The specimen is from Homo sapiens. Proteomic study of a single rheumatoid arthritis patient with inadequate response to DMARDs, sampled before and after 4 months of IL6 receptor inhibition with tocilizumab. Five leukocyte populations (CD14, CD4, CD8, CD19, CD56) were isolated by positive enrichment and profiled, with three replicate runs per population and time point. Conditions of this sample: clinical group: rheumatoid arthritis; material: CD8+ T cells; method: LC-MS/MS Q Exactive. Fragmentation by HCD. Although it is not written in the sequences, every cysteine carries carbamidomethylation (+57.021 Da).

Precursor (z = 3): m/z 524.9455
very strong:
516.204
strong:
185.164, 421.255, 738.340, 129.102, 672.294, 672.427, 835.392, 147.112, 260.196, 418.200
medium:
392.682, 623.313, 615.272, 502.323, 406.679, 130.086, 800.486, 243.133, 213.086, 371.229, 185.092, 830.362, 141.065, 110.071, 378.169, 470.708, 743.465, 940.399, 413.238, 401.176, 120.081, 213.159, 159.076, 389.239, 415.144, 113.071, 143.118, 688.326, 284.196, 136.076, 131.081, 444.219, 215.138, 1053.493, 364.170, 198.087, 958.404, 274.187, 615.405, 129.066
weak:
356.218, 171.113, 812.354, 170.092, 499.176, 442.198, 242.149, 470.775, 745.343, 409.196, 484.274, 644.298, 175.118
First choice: REDDVGTGAGLLEIK
Match probability: 99%
Mods: none | Elemental formula: C66H113N19O25 | Monoisotopic mass: 1571.8155 Da | Precursor error: -0.5 ppm | Cleavages seen: 12 of 14 | Species: Homo sapiens | Neutral mass: 1571.815 Da | Order not shown by the fragments: R1-D3
Peaks accounted for: 516.204 [b4+] | 129.102 [y1-H2O+] | 672.294 [b6+] | 672.427 [y6+] | 147.112 [y1+] | 260.196 [y2+] | 615.272 [b5+] | 502.323 [y4+] | 406.679 [b8-H2O++] | 130.086 [y1-NH3+] | 800.486 [y8+] | 243.133 [int(LE)] | 371.229 [y3-H2O+] | 830.362 [b8+] | 141.065 [int(GT-H2O)] | 378.169 [b7-H2O++] | 470.708 [b10-H2O++] | 743.465 [y7+] | 413.238 [int(GLLE)] | 401.176 [b3+] | 159.076 [int(GT)] | 389.239 [y3+] | 143.118 [int(GL-CO)] | 284.196 [int(GLL)] | 131.081 [int(GT-CO)] | 215.138 [int(LE-CO)] | 1053.493 [b11-H2O+] | 615.405 [y5+] | 129.066 [int(GA)] | 356.218 [int(LLE)] | 171.113 [int(GL)] | 812.354 [b8-H2O+] | 499.176 [b4-NH3+] | 442.198 [b9-H2O++] | 242.149 [int(AGL)] | 470.775 [y10-H2O++] | 644.298 [a6+]